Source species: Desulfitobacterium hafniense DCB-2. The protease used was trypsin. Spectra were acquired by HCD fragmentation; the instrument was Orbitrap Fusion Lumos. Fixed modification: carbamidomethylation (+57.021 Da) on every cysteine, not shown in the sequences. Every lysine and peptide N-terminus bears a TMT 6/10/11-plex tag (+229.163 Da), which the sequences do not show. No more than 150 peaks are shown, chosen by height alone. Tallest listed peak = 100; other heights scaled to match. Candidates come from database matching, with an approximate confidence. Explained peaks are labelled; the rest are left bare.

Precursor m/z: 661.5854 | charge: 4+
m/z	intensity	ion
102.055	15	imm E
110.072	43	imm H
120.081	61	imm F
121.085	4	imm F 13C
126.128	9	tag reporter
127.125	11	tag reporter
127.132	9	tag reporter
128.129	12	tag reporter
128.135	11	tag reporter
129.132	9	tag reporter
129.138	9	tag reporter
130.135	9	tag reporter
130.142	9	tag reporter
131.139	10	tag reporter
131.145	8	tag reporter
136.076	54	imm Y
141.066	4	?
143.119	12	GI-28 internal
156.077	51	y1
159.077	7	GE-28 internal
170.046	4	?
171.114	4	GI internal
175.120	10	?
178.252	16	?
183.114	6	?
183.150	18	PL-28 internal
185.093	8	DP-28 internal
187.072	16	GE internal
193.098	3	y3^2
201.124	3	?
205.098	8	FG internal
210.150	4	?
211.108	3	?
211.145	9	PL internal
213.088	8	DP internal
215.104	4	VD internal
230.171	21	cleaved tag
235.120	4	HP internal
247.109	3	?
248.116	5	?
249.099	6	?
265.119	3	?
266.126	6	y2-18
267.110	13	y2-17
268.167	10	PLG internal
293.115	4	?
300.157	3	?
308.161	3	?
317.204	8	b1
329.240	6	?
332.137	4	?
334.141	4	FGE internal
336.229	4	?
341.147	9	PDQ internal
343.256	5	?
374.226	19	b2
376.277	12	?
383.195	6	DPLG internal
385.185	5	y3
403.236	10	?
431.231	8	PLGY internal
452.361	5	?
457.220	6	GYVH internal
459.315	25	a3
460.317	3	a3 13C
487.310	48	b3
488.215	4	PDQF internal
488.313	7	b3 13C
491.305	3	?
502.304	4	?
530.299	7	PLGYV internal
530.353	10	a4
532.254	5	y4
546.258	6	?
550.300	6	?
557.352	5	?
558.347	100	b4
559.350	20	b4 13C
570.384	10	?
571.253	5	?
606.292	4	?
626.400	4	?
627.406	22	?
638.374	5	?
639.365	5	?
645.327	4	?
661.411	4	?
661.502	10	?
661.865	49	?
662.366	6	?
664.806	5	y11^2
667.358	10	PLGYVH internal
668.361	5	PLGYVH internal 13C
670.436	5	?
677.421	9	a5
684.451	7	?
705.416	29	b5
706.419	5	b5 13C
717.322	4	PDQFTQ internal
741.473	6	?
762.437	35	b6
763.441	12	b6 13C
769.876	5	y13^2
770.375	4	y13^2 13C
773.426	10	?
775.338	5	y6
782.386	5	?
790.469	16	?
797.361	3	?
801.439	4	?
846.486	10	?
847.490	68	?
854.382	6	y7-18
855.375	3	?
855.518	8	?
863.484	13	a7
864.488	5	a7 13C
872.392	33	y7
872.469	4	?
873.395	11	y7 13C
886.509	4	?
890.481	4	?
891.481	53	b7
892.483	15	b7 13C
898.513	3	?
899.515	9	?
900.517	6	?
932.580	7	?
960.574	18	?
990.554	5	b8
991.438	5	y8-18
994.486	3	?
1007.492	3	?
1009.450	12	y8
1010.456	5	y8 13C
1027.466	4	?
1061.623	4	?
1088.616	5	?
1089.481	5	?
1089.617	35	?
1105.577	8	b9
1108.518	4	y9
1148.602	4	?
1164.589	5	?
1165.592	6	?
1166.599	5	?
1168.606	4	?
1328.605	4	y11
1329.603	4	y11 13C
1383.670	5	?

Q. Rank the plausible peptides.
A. SGIAFGEVDPLGYVHPDQFTQH
P(correct): 99%
Close rivals: -

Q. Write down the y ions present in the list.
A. y1, y3, y4, y6, y7, y8, y9, y11 and y13.

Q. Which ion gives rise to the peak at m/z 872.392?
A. m/z 872.392 is due to y7, that is, the last 7 residues (PDQFTQH), charge 1+.

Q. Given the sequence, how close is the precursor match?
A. m/z (calc) = 661.5815; error = +5.9 ppm.

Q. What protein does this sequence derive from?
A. Mycofactocin maturase MftC (Dhaf_3352, B8G2M0), residues 292 to 313.